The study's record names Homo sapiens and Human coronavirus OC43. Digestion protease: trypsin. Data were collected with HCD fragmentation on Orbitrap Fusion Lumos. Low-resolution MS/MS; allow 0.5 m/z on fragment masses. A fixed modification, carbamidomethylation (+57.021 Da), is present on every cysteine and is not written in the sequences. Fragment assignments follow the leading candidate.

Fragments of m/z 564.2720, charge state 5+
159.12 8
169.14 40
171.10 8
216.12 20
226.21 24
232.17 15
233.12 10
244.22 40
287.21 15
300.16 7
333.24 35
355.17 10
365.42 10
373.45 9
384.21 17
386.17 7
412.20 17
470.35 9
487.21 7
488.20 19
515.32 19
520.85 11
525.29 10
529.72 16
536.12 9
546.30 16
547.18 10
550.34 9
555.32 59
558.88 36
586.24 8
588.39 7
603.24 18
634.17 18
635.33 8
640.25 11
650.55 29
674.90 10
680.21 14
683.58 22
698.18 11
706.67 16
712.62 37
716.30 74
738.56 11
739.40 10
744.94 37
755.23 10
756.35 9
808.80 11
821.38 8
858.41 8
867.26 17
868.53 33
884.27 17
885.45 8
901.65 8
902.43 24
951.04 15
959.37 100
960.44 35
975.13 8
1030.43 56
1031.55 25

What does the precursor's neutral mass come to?
(m/z − 1.00728) × 5 = 2816.324 Da.

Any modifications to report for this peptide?
No reportable modification.

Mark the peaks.
712.62 (y18^3) | 744.94 (y19^3) | 333.24 (y2) | 868.53 (y23^3) | 650.55 (y16^3) | 683.58 (b7 or y17^3) | 216.12 (b2) | 515.32 (b5) | 287.21 (b3) | 674.90 (y11^2) | 975.13 (y16^2) | 586.24 (b6) | 159.12 (imm(W)) | 487.21 (a5) | 386.17 (b4) | 588.39 (y14^3)

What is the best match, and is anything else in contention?
SQAVEAPSVSVNHYSPNSHQHIDWK
Conf.: almost certain, 99%

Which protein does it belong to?
Rho GTPase-activating protein 21 (ARHGAP21, Q5T5U3, Homo sapiens), residues 363 to 387.

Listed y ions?
y2, y11, y14, y16, y18, y19 and y23.

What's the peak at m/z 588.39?
m/z 588.39 represents y14^3, namely the last 14 residues (NHYSPNSHQHIDWK), charge 3+.

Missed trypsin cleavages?
None present.